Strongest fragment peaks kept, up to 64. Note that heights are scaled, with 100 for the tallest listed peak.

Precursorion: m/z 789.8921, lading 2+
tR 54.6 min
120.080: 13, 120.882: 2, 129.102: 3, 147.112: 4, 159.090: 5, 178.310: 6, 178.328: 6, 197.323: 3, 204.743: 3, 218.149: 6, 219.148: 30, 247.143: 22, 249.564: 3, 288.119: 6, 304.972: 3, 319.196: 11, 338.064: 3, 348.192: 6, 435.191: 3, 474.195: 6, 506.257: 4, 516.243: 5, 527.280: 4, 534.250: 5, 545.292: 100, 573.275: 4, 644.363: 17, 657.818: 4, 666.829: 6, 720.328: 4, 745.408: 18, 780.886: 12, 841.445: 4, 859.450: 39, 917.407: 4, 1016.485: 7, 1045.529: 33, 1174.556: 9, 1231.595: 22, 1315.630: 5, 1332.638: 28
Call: VFTGEWNTVPETAK, probability 99%
Precursor error: -1.9 ppm | Bonds covered: 11 of 13 | Precursor neutral mass: 1577.770 Da | Specificity: one end was not made by the enzyme | Residues whose order the peaks leave open: V1-F2, P10-E11
Explained peaks: 545.292 is y5, 859.450 is y8, 1045.529 is y9, 219.148 is a2, 1332.638 is y12, 1231.595 is y11, 247.143 is b2, 745.408 is y7, 644.363 is y6, 120.080 is imm F, 780.886 is prec-H2O^2+, 319.196 is y3, 1174.556 is y10, 1016.485 is b9-H2O, 348.192 is b3, 666.829 is y12^2+, 218.149 is y2, 474.195 is int(TGEW), 288.119 is int(TGE), 534.250 is b5, 516.243 is b5-H2O, 1315.630 is y12-NH3, 159.090 is imm W, 147.112 is y1, 527.280 is y5-H2O, 720.328 is b6, 657.818 is y12-H2O^2+, 506.257 is a5, 917.407 is b8-H2O, 841.445 is y8-H2O, 129.102 is y1-H2O

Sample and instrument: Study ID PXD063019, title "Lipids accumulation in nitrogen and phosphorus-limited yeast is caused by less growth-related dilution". The study's record names Yarrowia lipolytica and Rhodotorula toruloides. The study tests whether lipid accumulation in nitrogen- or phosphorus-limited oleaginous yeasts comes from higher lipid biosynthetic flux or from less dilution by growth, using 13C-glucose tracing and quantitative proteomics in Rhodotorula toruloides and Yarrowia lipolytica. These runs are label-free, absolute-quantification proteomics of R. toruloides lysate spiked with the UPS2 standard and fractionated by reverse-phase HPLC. Sample details: strain: IFO0880; material: cells; method: label-free data-dependent acquisition, Orbitrap Fusion Lumos. Protease: trypsin. Fragmentation = HCD.